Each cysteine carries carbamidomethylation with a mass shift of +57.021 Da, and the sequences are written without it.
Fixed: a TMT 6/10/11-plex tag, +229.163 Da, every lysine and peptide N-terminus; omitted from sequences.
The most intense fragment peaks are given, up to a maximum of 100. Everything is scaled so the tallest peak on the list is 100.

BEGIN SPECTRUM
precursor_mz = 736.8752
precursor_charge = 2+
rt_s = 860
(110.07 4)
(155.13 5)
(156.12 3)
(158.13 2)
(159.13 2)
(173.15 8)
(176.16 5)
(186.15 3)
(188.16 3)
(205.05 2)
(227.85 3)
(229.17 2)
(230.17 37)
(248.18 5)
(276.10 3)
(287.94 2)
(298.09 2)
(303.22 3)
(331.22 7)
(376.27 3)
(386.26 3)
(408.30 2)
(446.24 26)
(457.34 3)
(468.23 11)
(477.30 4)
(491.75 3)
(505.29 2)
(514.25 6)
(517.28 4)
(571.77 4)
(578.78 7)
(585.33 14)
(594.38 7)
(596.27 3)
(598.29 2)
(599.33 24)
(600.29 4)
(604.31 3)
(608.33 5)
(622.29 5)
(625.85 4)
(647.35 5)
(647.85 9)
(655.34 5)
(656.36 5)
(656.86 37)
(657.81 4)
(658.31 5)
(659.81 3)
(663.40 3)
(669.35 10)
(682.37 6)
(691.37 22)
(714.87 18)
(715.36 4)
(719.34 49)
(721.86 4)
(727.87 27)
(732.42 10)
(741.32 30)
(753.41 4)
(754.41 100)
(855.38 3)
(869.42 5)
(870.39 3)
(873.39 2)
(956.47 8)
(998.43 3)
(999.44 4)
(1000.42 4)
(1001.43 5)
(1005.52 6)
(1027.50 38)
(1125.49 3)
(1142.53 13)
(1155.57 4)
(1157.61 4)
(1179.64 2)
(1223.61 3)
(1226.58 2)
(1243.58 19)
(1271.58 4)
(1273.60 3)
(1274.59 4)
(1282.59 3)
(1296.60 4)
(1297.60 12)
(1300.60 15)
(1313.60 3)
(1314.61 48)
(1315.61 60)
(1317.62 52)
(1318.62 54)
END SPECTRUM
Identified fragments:
230.17,whole tag
276.10,y2
303.22,a1
331.22,b1
446.24,b2
514.25,y7++
517.28,b3
571.77,y8++
599.33,b7++
604.31,b4
647.85,b8++
727.87,precursor-H2O++
732.42,y4
741.32,b5
956.47,y6
1027.50,y7
1125.49,y8-NH3
1142.53,y8
1179.64,b7-H2O
Proposed peptide: TDASDVKPC with a sodium ion in place of a proton (+21.982 Da); the site is not settled
Est. probability: 0.90
From protein: Beta-2-glycoprotein 1 (APOH, P02749)
Location: 337-345

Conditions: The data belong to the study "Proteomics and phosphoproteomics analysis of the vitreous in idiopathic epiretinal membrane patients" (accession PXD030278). The specimen is from Homo sapiens. Sample details: material: vitreous humor. Protease for the digest: trypsin. Run on Orbitrap Exploris 480, fragmented with HCD.